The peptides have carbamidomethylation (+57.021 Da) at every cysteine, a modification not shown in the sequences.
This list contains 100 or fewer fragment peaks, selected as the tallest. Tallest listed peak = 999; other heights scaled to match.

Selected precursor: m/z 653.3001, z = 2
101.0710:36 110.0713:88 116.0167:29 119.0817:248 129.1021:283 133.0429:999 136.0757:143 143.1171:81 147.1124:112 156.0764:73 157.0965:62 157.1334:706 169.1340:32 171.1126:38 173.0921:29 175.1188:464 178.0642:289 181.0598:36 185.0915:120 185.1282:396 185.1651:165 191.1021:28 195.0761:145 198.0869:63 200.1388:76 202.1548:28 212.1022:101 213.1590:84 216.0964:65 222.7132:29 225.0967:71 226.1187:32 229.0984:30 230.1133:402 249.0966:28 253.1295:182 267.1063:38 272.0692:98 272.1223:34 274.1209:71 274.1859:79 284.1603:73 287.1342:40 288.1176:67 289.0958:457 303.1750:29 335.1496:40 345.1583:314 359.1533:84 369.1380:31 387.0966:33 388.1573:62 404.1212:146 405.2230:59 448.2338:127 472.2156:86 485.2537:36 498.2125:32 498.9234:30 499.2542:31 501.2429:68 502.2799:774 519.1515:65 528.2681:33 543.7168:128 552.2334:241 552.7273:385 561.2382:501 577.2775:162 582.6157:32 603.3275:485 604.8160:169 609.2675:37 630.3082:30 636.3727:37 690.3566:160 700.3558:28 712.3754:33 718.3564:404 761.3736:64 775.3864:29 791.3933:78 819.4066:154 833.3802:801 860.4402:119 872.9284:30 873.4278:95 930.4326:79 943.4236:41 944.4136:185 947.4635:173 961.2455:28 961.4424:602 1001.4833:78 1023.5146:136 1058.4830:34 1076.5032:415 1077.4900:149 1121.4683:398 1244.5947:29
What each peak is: 175.1188 [y1 +R], 274.1859 [y2 +V], 405.2230 [y3 +M], 502.2799 [y4 +P], 603.3275 [y5 +T], 718.3564 [y6 +D], 833.3802 [y7 +D], 961.4424 [y8 +Q], 1121.4683 [y9 +C], 561.2382 [y9^2+], 185.1282 [b2 +AL], 345.1583 [b3 +C], 485.2537 [y4-17], 943.4236 [y8-18], 944.4136 [y8-17], 472.2156 [y8-18^2+], 552.2334 [y9-18^2+], 552.7273 [y9-17^2+], 609.2675 [y10-17^2+], 157.1334 [a2], 229.0984 [internal-PM], 274.1209 [internal-LC], 289.0958 [internal-CQ], 404.1212 [internal-CQD], 519.1515 [internal-CQDD], 101.0710 [imm(Q)], 133.0429 [imm(C(cam))]
ID: ALCQDDTPMVR, high
Calculated monoisotopic mass: 1304.5853 Da; Mass error: +0.3 ppm; Source protein: Protein phosphatase PP2A regulatory subunit A (PSYICH_LOCUS15437, A0A9P0D5U4); Protein positions: 174-184; Species: Psylliodes chrysocephalus; Residues whose order the peaks leave open: A1-L2

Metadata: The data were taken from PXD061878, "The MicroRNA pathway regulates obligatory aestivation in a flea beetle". The analysed material came from Psylliodes chrysocephalus. Experimental condition: material: whole body, adult females (pool of 4). The proteins underwent trypsin digestion. The fragmentation method was HCD, and the measurements were made on Q Exactive.